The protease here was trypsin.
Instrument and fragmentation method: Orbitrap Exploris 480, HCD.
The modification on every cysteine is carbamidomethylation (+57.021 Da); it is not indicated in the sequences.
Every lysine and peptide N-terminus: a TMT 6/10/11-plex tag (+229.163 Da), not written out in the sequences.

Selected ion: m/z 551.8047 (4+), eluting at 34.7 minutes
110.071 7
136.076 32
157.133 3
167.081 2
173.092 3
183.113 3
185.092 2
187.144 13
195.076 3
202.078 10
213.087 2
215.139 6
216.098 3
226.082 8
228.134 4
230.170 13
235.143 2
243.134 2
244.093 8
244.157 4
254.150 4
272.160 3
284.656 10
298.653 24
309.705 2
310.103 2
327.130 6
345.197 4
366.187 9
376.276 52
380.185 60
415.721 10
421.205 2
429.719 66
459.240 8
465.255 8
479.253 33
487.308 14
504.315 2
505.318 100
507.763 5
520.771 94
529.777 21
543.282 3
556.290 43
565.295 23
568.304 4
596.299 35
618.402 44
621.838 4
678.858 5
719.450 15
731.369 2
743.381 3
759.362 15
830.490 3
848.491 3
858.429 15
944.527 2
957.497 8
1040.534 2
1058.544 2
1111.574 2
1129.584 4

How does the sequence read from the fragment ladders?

In neutral form, the 4+ precursor at m/z 551.8047 has a mass of 2203.190 Da.

y series, C-terminal end first, starting from the mass of water plus a proton (19.018):
y1 376.276: +357.258 = K(+229.16)
y2 505.318: +129.042 = E
y3 618.402: +113.084 = L/I
y4 719.450: +101.048 = T
y5 848.491: +129.041 = E
Final y -> MH+: 1355.71 = a gap, left open

b-ion ladder, read starting at the N-terminus, from a single proton (1.007):
b1 345.197: +344.190 = D with the terminal +229.16
b2 459.240: +114.043 = N
b3 596.299: +137.059 = H
b4 759.362: +163.063 = Y
b5 858.429: +99.067 = V
b6 957.497: +99.068 = V
b7 1058.544: +101.047 = T
b8 1129.584: +71.040 = A

The complement of y 848.491 lies 227.13 from b 1129.584: a gap (could be A + R, or L/I + N, or Q + V, in either order)

That gives DNHYVVTA<gap 227.13>ETLEK; these steps do not settle the rest. Read L as L or I.

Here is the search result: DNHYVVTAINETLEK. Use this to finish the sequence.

227.13: IN, 227.127 by calculation
Total: 2203.189 Da calculated, 2203.190 Da from the precursor.

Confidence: 99%
Explained peaks: y1 = 376.276, y2 = 505.318, y3 = 618.402, y3²⁺ = 309.705, y4 = 719.450, y5 = 848.491, b1 = 345.197, b2 = 459.240, b3 = 596.299, b3²⁺ = 298.653, b4 = 759.362, b4²⁺ = 380.185, b5 = 858.429, b5²⁺ = 429.719, b6 = 957.497, b6²⁺ = 479.253, b7 = 1058.544, b7²⁺ = 529.777, b8 = 1129.584, b8²⁺ = 565.295, b9²⁺ = 621.838, b10²⁺ = 678.858, b11²⁺ = 743.381, y2-H2O = 487.308, y2-H2O²⁺ = 244.157, y6-H2O = 944.527, b5-NH3²⁺ = 421.205, b7-H2O = 1040.534, b7-H2O²⁺ = 520.771, b8-H2O = 1111.574, b8-H2O²⁺ = 556.290, a3 = 568.304, a4 = 731.369, int TA = 173.092, int TL-CO = 187.144, int TL = 215.139, int NE-CO = 216.098, int NE-H2O = 226.082, int IN = 228.134, int LE = 243.134, int NE = 244.093, int VTA-H2O = 254.150, int VTA = 272.160, Imm-H = 110.071, Imm-Y = 136.076, tag ion = 230.170